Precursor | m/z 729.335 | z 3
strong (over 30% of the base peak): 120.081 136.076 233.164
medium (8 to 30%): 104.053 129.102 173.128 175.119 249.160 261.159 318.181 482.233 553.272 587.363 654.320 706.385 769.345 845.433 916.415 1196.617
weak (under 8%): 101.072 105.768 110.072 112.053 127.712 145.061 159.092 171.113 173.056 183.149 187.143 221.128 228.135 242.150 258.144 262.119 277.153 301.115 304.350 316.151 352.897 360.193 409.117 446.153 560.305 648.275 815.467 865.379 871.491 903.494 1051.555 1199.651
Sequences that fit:
1. YLTVDANFNMTFDTAGSYR, 90%
Modified residues: none
Theoretical neutral mass: 2184.9786 Da
Matched intensity: 53%
Observed mass: 2184.983 Da
Order not fixed by the main ion series: Y1-L2, T3-T11, G16-Y18
Peak annotations: 175.119 y1 +R; 482.233 y4 +GSY; 553.272 y5 +A; 654.320 y6 +T; 769.345 y7 +D; 916.415 y8 +F; 277.153 b2 +YL; 360.193 b3-H2O; 249.160 a2; 145.061 int. GS; 262.119 int. NF; 301.115 int. DAN; 316.151 int. TVD; 104.053 immonium M; 120.081 immonium F; 136.076 immonium Y

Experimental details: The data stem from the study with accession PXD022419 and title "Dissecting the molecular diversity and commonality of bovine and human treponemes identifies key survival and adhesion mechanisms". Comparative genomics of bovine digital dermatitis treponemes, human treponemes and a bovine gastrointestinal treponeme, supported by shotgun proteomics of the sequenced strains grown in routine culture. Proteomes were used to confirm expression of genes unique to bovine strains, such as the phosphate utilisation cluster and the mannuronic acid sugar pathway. Conditions of this sample: organism: Treponema pedis; material: cell pellet. The enzyme used for digestion was trypsin. Mass spectrometer used: Q Exactive.